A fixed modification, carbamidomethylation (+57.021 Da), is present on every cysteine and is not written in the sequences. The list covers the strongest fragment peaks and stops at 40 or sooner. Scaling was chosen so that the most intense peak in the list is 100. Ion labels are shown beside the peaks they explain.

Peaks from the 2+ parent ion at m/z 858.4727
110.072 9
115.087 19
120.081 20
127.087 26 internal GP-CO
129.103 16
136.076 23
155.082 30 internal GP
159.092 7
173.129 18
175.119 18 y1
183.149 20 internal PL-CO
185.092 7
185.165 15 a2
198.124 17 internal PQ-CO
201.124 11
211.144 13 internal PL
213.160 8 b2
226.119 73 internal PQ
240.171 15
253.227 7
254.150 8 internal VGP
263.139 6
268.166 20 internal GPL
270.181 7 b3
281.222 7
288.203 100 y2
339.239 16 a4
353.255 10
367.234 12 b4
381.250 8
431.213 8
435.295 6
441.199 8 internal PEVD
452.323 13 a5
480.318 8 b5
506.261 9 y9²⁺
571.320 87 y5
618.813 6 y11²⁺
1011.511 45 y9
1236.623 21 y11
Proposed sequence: LVGPLPQPEVDPADLR (prob. 0.99)
PTMs: none
Chemical formula: C77H126N20O24
Share of listed intensity explained: 75%
Bonds covered: 8 of 15
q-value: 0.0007
Measured neutral mass: 1714.931 Da
Order not shown by the fragments: L1-V2, P6-Q7, P8-D11, P12-D14

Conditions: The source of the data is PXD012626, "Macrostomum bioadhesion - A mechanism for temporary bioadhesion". The sample is from Macrostomum lignano. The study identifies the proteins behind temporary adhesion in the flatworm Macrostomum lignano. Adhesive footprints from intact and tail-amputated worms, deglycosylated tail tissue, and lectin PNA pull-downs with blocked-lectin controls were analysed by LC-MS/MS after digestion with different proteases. The sample: strain: DV1. Proteolytic enzyme: trypsin. Acquisition: HCD on Q Exactive.